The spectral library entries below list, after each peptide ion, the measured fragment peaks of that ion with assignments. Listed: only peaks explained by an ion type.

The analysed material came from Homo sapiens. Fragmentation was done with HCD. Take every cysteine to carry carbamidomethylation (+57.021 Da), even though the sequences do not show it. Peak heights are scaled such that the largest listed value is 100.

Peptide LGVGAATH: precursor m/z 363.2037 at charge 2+
110.072 31 imm H
129.067 3 internal GA
129.103 16 internal GV-CO
143.119 19 a2
155.082 3 internal AT-H2O
156.078 100 y1
157.098 9 internal GV
171.114 39 b2
173.093 3 internal AT
200.104 5 y4²⁺
214.120 3 internal GVG
239.115 13 y2-H2O
257.126 49 y2
278.150 7 y6²⁺
285.157 3 internal GVGA
297.654 2 y7-H2O²⁺
301.153 5 internal GAAT
310.152 4 y3-H2O
328.164 18 y3
399.201 13 y4
438.212 11 y5-H2O
456.223 85 y5
537.280 3 y6-H2O
555.291 20 y6
594.304 8 y7-H2O
612.313 60 y7
Reliability: 99%